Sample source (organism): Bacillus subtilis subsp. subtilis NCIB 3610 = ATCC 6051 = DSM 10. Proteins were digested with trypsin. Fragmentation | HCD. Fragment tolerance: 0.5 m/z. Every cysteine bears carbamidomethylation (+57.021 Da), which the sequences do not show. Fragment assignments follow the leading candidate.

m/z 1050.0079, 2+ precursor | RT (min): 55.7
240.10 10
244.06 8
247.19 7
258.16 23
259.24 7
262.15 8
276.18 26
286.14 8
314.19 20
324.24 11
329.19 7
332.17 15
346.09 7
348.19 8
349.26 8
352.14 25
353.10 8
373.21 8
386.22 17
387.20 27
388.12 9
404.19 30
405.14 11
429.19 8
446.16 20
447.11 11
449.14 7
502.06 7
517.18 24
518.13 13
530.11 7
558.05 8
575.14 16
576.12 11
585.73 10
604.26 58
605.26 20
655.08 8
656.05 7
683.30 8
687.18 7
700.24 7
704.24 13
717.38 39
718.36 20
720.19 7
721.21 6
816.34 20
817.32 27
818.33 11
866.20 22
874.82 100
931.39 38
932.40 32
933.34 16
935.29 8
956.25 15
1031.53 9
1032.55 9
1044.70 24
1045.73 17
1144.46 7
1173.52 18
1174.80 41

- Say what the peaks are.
  276.18: y2 +EK, 404.19: y3 +Q, 517.18: y4 +L, 604.26: y5 +S, 717.38: y6 +L, 816.34: y7 +V, 931.39: y8 +D, 1044.70: y9 +L, 1173.52: y10 +E, 874.82: y15²⁺, 956.25: y16²⁺ +Y, 352.14: b3 +MGY, 449.14: b4 +P, 683.30: b6 +SF, 258.16: y2-H2O, 386.22: y3-H2O, 387.20: y3-NH3, 324.24: a3, 655.08: a6, 353.10: b3 M+1, 388.12: y3-NH3 M+1, 405.14: y3 M+1, 605.26: y5 M+1, 718.36: y6 M+1, 1045.73: y9 M+1

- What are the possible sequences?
  MGYPSFNEELDVLSLQEK (prob. 0.99)

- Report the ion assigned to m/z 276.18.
  The ion observed at m/z 276.18 is y2. It represents the last 2 residues (EK), charge 1+.

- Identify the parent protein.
  Uncharacterized protein YeaC (yeaC, P94474), residues 175 to 192.